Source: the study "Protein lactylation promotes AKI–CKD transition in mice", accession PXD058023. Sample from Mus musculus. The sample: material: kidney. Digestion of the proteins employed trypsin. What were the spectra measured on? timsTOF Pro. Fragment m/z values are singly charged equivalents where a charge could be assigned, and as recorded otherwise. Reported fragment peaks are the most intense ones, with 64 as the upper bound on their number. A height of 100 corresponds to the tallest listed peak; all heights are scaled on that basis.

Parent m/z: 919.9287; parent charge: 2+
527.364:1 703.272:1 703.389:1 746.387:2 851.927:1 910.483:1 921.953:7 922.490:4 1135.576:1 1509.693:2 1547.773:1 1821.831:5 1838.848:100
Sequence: K[+86.0368]DDEENYLDLFSHK - 0.40 / something else - 0.60
Assignments:
* 703.272 = b5
* 746.387 = y6
* 1509.693 = y12
* 1838.848 = precursor